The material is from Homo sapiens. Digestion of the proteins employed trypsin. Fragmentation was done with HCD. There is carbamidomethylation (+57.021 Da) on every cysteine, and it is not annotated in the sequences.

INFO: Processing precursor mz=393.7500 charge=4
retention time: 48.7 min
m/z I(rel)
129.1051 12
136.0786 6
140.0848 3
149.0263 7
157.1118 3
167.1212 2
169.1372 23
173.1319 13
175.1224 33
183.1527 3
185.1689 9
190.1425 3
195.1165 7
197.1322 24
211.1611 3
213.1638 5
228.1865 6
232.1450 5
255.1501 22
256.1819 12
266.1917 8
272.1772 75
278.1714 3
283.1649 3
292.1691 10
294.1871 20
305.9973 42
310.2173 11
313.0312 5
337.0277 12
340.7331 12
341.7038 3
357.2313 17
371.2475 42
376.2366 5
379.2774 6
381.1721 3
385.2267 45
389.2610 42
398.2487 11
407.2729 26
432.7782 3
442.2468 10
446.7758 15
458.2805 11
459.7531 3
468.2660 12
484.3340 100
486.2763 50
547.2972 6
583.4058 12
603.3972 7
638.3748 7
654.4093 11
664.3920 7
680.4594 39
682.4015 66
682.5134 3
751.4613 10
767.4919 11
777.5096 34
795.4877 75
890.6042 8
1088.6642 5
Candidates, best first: {"RVETPVLPPVLVPR": "99%"}
PTMs: none; Elemental formula: C73H126N20O18; Precursor mass error: +9.5 ppm; Intensity explained: 77%; Cleavages seen: 12 of 13; Order not fixed by the main ion series: R1-V2
Labelled peaks: 157.1118 is y_1-18, 175.1224 is y_1, 228.1865 is a_2, 255.1501 is y_2-17, 256.1819 is b_2, 272.1772 is y_2, 283.1649 is b_5-18(2+), 292.1691 is b_5(2+), 294.1871 is int. PPV, 310.2173 is int. PVL, 340.7331 is y_6(2+), 341.7038 is b_6(2+), 357.2313 is a_3, 371.2475 is y_3, 385.2267 is b_3, 389.2610 is y_7(2+), 398.2487 is b_7(2+), 407.2729 is int. PVLP, 446.7758 is b_8(2+), 458.2805 is a_4, 468.2660 is b_4-18, 484.3340 is y_4, 486.2763 is b_4, 583.4058 is y_5, 603.3972 is int. PVLPPV, 654.4093 is a_6, 664.3920 is b_6-18, 680.4594 is y_6, 682.4015 is b_6, 767.4919 is a_7, 777.5096 is y_7, 795.4877 is b_7, 890.6042 is y_8, 1088.6642 is b_10